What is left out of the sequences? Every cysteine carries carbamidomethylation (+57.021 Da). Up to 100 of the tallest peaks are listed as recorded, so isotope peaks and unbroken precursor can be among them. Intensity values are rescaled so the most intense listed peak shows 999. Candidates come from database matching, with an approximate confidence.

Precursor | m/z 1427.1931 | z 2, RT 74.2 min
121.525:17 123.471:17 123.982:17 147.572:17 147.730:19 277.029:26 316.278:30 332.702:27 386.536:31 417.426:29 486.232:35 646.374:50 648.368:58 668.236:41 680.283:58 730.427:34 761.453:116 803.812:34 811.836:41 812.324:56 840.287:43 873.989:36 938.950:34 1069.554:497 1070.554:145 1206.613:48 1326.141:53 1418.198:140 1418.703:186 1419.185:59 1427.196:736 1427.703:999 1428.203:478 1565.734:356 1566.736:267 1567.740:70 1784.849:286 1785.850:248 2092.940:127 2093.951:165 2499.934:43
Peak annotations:
| m/z | ion |
|---|---|
| 646.374 | y6 |
| 1069.554 | y10 |
| 1206.613 | y11 +H |
| 2092.940 | y19 |
| 648.368 | b6 |
| 761.453 | b7 +I |
| 1784.849 | b16 |
| 1418.198 | parent-H2O++ |
| 1427.196 | parent++ |
| 1070.554 | y10 M+1 |
| 1418.703 | parent-H2O++ M+1 |
| 1427.703 | parent++ M+1 |
| 1428.203 | parent++ M+2 |
| 1785.850 | b16 M+1 |
| 2093.951 | y19 M+1 |
Peptide matches: {"KASFTLIGSSSFEEYHPPNDESLLGK": "60%"}
Observed mass: 2852.372 Da

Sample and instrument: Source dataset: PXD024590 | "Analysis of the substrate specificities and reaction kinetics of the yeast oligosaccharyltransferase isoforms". This sample is of Saccharomyces cerevisiae origin. Sample details: strain: BY4742 derivative; material: purified oligosaccharyltransferase complex; genotype: OST3 complex only (ost6 deletion, OST3 overexpression, OST4-1D4 tag); extract: tryptic peptides, EndoH deglycosylated. Digestion of the proteins employed trypsin. How were the spectra acquired? On Q Exactive, using HCD.